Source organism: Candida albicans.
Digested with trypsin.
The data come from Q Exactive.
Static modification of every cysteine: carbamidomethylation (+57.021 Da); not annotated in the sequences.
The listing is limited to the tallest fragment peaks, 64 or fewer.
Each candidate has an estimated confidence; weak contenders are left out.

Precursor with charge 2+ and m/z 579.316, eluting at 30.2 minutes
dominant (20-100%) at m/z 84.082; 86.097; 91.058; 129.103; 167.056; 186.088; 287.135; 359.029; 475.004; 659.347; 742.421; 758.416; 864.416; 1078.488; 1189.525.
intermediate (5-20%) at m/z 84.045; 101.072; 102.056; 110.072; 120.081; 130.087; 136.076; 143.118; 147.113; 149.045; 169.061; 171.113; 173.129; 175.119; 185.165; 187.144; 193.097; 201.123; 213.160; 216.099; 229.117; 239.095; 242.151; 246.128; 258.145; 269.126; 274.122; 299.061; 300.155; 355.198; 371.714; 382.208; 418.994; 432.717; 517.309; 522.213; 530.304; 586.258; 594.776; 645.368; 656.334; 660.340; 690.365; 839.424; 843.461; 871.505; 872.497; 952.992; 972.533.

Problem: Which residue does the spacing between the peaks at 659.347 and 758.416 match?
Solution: The residue mass of valine (V) is 99.068, which matches the gap of 99.069.

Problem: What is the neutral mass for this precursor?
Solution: 1156.617 Da, where the mass equals 2 times (m/z − 1.00728).

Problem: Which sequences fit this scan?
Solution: ANTIVENIQR (confidence 0.99)

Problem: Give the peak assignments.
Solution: 175.119 = y1, 530.304 = y4, 659.347 = y5, 758.416 = y6, 871.505 = y7, 186.088 = b2, 287.135 = b3, 169.061 = b2-NH3, 269.126 = b3-H2O, 382.208 = b4-H2O, 84.045 = Imm-E-H2O, 86.097 = Imm-L/I, 101.072 = Imm-Q, 102.056 = Imm-E